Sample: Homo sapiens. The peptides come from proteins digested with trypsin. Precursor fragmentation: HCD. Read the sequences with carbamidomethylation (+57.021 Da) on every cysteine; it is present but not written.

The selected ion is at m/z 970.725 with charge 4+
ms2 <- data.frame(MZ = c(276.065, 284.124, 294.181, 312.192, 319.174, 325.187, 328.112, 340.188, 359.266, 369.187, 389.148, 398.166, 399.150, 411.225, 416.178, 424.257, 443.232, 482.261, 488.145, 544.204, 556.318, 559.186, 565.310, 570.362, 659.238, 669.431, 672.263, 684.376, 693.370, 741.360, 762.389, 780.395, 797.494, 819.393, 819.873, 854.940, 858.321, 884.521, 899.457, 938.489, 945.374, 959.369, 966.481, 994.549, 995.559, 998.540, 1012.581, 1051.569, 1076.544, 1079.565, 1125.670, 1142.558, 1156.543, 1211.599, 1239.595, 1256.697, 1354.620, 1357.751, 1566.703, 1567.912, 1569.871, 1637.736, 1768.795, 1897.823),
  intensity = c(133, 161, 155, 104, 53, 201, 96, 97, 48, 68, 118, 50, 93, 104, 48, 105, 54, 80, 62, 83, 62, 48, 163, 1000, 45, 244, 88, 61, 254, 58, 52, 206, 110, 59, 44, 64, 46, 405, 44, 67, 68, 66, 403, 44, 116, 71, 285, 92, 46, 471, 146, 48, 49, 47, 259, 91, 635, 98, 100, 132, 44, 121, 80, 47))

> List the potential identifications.
[Gln->pyro-Glu]-QTRPVQSWLCDPDAMEQGETPLTMLQSQVPNIVK
Posterior probability: 99%
Not ruled out: -

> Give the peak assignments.
276.065: internal-CD | 284.124: internal-PDA | 294.181: internal-TPL-H2O | 312.192: internal-TPL | 325.187: internal-PVQ | 328.112: internal-DPD | 359.266: y3 | 369.187: b3 | 389.148: internal-LCD | 399.150: internal-DPDA | 416.178: internal-QGET | 424.257: internal-VPNI | 443.232: internal-PLTM | 488.145: internal-CDPD | 556.318: internal-PLTML | 565.310: b5 | 570.362: y5 | 669.431: y6 | 672.263: internal-PDAMEQ | 684.376: internal-PLTMLQ | 693.370: b6 | 762.389: b7-H2O | 780.395: b7 | 797.494: y7 | 884.521: y8 | 938.489: a8 | 966.481: b8 | 995.559: y9-NH3 | 1012.581: y9 | 1051.569: a9 | 1079.565: b9 | 1125.670: y10 | 1211.599: a10 | 1239.595: b10 | 1256.697: y11 | 1354.620: b11 | 1357.751: y12 | 1566.703: b13 | 1637.736: b14 | 1768.795: b15 | 1897.823: b16

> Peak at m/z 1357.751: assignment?
The signal at m/z 1357.751 corresponds to y12, namely the last 12 residues (TMLQSQVPNIVK), charge 1+.

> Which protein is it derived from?
Cullin-associated NEDD8-dissociated protein 1 (CAND1, Q86VP6), residues 404 to 437.

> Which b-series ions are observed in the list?
b3, b5, b6, b7, b8, b9, b10, b11, b13, b14, b15 and b16.

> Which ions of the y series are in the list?
y3, y5, y6, y7, y8, y9, y10, y11 and y12.